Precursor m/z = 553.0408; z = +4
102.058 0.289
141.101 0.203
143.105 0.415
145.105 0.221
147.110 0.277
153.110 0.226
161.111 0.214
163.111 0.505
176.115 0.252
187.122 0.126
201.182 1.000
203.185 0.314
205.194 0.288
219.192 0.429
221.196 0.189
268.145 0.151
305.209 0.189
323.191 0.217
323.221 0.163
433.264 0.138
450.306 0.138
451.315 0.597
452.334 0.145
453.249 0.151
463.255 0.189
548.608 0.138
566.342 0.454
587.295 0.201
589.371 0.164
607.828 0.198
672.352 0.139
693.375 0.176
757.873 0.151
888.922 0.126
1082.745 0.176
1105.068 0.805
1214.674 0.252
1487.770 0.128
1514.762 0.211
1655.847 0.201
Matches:
#1 [+304.2054]-QRQPREDGNEEDK[+304.2054] | 99%
Mods: an iTRAQ 8-plex tag on the N-terminus and an iTRAQ 8-plex tag on K13
Formula: C76[13C]14H149N29[15N]2O33
Theoretical neutral mass: 2208.1344 Da
Matched intensity: 33%
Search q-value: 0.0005
Species: Homo sapiens
Marked peaks:
  451.315 y1
  566.342 y2
  433.264 b1
  589.371 b2
  1214.674 b7
  607.828 b7++
  693.375 b9++
  1514.762 b10
  757.873 b10++
  548.608 b11+++
  1105.068 precursor++
  305.209 cleaved tag

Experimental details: Derived from Homo sapiens. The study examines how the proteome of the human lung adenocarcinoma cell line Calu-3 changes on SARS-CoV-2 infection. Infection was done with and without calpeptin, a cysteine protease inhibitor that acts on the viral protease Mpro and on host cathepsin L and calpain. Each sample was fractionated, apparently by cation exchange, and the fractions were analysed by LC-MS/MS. Sample conditions: strain: Calu-3; material: cells. Enzyme: trypsin. The data come from TripleTOF 5600.